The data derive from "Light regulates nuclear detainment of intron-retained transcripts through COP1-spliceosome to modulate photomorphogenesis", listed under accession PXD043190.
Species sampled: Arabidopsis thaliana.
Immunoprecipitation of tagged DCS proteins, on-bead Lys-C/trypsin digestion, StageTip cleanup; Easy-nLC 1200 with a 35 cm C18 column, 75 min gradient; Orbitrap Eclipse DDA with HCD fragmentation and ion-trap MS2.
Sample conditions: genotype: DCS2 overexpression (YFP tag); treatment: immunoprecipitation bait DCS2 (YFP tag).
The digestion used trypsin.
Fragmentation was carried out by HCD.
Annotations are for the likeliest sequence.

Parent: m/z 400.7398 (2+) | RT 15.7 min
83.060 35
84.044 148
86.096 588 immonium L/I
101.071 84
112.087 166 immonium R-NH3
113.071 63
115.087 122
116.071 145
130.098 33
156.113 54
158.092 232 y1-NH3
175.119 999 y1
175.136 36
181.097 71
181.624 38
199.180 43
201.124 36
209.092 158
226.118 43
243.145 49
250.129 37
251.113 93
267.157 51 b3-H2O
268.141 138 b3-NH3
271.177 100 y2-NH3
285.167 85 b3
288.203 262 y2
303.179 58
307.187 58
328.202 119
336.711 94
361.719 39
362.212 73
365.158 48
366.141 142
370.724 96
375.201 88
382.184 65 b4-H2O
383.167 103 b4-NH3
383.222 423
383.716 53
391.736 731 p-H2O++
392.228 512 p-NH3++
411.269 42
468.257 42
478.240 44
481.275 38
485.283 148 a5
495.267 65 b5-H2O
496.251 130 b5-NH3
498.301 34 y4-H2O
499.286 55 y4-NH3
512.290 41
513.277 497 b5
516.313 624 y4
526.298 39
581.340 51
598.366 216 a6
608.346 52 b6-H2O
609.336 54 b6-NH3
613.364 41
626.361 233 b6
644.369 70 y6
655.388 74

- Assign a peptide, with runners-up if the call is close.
  1) RGADIIR, highly likely

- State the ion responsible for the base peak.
  At m/z 175.119: y1, corresponding to the last residue (R), charge 1+.

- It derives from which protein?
  DExH-box ATP-dependent RNA helicase DExH11 (SKI2, F4JAA5), residues 458 to 464; the same sequence is also encoded elsewhere (other genes: 4).